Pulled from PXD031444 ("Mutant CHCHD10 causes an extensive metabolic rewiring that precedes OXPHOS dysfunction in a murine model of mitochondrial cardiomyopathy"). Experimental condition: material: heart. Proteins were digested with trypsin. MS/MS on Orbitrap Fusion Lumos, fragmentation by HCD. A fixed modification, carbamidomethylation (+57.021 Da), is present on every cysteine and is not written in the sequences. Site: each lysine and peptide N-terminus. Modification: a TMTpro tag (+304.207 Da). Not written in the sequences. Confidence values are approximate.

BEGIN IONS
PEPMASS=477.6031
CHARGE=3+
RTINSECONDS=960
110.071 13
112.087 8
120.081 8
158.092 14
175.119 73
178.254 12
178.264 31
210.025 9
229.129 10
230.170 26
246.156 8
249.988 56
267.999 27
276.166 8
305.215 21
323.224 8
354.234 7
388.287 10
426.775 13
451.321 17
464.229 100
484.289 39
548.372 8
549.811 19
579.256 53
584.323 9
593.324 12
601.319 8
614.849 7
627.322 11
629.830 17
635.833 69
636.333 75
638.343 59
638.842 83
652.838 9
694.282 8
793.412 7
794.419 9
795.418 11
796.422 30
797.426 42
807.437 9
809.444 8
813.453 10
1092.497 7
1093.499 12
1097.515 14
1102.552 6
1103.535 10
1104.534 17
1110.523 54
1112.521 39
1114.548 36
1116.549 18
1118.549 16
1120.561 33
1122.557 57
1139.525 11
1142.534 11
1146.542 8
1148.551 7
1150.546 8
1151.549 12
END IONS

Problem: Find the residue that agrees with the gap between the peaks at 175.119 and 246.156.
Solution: The gap comes to 71.037. The residue that fits is alanine (A), residue mass 71.037.

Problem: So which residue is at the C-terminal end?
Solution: It is arginine (R).

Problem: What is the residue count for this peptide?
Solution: A total of 7 residues.

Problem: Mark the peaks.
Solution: 175.119: y_1 +R | 246.156: y_2 +A | 464.229: y_4 +MS | 579.256: y_5 +D | 694.282: y_6 +D | 426.775: b_2²⁺ +KD | 484.289: b_3²⁺ +D | 549.811: b_4²⁺ +M | 593.324: b_5²⁺ +S | 158.092: y_1-NH3 | 229.129: y_2-NH3 | 584.323: b_5-H2O²⁺ | 112.087: R-NH3 immonium | 305.215: whole tag

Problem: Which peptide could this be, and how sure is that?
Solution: KDDMSAR, 0.99